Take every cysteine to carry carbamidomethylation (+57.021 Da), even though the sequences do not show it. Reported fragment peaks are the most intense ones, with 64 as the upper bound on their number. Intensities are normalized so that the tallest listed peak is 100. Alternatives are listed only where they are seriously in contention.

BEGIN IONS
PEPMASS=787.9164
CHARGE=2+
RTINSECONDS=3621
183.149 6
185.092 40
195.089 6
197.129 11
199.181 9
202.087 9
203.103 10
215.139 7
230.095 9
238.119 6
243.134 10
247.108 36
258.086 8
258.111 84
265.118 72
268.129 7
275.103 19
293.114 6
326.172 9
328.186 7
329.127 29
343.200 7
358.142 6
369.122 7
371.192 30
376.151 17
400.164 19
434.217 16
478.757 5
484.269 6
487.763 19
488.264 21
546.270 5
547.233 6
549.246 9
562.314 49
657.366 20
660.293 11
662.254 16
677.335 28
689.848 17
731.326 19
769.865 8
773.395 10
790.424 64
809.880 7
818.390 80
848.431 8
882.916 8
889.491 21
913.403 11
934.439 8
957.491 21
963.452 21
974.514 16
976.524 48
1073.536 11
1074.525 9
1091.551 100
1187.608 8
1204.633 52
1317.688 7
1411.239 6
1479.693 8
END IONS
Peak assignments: EL-CO internal = 215.14, EL internal = 243.13, b(3) = 258.11, VLD internal = 328.19, a(4) = 343.20, b(4) = 371.19, y(4) = 562.31, y(5) = 677.34, y(6)-NH3 = 773.40, y(6) = 790.42, y(7) = 889.49, y(8) = 976.52, y(9)-H2O = 1073.54, y(9)-NH3 = 1074.53, y(9) = 1091.55, y(10)-NH3 = 1187.61, y(10) = 1204.63
What it could be:
1. GAELIDSVLDVCRK 99%
PTMs: only the fixed ones | Theoretical neutral mass: 1573.8134 Da | Measured neutral mass: 1573.818 Da | Termini: one end was not made by the enzyme

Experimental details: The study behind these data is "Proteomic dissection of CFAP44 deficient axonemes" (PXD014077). This sample is of Leishmania mexicana MHOM/GT/2001/U1103 origin. Conditions of this sample: strain: MHOM/GT/2001/U1103 Cas9 T7; material: flagellar skeletons (axonemes) of promastigotes; genotype: parental (Cas9 T7); extract: detergent- and salt-insoluble flagellar skeleton fraction. Digestion protease: trypsin. Instrument used: Q Exactive. Fragmentation used: HCD.